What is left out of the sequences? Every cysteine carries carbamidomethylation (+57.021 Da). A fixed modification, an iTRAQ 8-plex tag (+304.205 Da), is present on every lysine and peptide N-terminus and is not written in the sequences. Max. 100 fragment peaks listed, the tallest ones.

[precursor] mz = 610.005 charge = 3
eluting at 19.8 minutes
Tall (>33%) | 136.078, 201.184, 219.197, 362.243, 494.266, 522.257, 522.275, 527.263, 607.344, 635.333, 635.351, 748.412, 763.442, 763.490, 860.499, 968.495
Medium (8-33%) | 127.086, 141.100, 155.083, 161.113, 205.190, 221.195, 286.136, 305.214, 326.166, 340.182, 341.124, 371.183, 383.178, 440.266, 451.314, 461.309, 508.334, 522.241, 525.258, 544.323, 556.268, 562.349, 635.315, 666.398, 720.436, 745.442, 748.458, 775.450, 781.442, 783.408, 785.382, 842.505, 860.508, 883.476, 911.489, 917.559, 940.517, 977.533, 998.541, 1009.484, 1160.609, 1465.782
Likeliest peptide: GCLLYGPPGTGK
Assignment confidence: 0.99
Alternative assignments: none
PTMs: only the fixed ones; Intensity explained: 31%; From protein: 26S proteasome regulatory subunit 10B (Psmc6, A6KDZ6); Protein positions: 183-194; Taxon: Rattus norvegicus; Neutral mass: 1826.993 Da
Labelled peaks:
mz,ion
136.078,Imm-Y
451.314,y1
494.266,a2
508.334,y2
522.257,b2
607.344,a3
635.351,b3
666.398,y4
745.442,y5-H2O
842.505,y6-H2O
860.508,y6
911.489,b5
940.517,a6
968.495,b6

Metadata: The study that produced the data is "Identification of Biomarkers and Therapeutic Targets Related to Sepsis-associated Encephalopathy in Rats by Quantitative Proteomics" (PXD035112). In terms of species, the sample is from Rattus norvegicus. The study looks for brain proteins altered in sepsis-associated encephalopathy in a rat model. Rats got cecal ligation and puncture (CLP) or sham surgery, whole brains were taken 24 h later, and pooled brain lysates from both groups were compared by isobaric-labelled quantitative proteomics. Sample details: strain: Sprague-Dawley; material: whole brain tissue; time: 24 h after surgery; mixed groups: cecal ligation and puncture sepsis and sham surgery. Protease: trypsin. The experiment used TripleTOF 5600 as its mass spectrometer.